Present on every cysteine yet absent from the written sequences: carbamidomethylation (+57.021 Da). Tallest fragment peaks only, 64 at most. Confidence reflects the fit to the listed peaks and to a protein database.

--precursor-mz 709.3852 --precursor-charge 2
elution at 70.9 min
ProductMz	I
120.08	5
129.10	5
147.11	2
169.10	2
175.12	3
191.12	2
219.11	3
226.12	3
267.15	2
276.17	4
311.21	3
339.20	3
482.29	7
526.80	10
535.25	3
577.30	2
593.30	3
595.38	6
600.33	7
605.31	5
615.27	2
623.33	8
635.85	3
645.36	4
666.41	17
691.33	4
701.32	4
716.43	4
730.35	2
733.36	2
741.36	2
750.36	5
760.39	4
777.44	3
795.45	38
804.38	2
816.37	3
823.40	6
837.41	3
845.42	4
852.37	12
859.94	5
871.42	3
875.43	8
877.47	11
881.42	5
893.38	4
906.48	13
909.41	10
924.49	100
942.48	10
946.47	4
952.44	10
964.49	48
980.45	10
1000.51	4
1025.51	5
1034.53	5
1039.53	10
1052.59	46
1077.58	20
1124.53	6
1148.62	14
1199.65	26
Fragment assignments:
* 924.49 = y8+
* 1052.59 = y9+
* 795.45 = y7+
* 1199.65 = y10+
* 666.41 = y6+
* 906.48 = y8-H2O+
* 526.80 = y9++
* 482.29 = y4+
* 600.33 = y10++
* 823.40 = b7+
* 120.08 = F immonium
* 605.31 = b5-H2O+
* 276.17 = int(FK)
* 635.85 = y11++
* 219.11 = b2+
* 175.12 = y1+
* 777.44 = y7-H2O+
* 191.12 = a2+
Interpretation: FAFKEEALHAVR - very strong, 99%
Chemical formula: C66H100N18O17; Backbone bonds with an ion: 9 of 11; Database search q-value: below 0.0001; Protein's organism: Toxoplasma gondii; Order taken from the database: H9-V11

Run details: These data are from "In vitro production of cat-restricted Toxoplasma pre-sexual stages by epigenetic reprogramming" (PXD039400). The study covers Homo sapiens and Toxoplasma gondii RH. Experimental condition: strain: RH AP2XII-1 mAID / AP2XI-2 mAID; material: infected human foreskin fibroblast cells; genotype: AP2XII-1 and AP2XI-2 conditional double knockdown (auxin-inducible degron); treatment: indole-3-acetic acid (AP2 depletion); time: 48 h; medium: DMEM with 10% fetal bovine serum. The digest was prepared with trypsin. The instrument used was Q Exactive HF.